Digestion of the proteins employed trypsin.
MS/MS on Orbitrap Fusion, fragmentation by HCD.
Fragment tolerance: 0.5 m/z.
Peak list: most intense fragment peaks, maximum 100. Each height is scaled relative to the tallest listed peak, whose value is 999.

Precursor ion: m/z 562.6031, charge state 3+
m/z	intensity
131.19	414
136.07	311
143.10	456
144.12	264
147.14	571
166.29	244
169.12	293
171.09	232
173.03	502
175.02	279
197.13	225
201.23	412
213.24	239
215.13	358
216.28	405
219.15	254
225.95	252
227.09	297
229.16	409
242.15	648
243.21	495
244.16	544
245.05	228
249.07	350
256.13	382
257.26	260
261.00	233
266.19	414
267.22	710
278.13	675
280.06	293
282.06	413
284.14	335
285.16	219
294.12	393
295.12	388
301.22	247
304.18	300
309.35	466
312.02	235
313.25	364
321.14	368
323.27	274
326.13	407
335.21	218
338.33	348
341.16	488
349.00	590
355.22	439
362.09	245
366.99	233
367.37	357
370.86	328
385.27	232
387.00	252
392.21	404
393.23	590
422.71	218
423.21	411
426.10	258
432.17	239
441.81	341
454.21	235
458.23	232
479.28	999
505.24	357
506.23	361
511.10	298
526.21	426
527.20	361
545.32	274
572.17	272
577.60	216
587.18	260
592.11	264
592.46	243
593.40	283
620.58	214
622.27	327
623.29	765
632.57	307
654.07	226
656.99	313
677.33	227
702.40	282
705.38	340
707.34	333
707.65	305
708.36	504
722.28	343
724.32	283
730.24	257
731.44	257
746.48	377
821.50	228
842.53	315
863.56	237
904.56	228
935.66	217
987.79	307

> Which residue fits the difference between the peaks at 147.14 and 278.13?
Observed difference: 130.99. Matching residue: methionine (M). Residue mass: 131.04.

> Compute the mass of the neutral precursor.
It comes to 1684.787 Da, via (m/z − 1.00728) × 3.

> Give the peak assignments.
147.14 y1 +K, 278.13 y2 +M, 392.21 y3 +N, 479.28 y4 +S, 592.46 y5 +L, 707.34 y6 +D, 173.03 b2 +GD, 244.16 b3 +A, 341.16 b4 +P, 622.27 b7 +PAL

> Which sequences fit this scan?
* GDAPPALEDLDLSNMK - high

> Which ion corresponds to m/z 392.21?
The peak at m/z 392.21 is the ion y3, which here means the last 3 residues (NMK), charge 1+.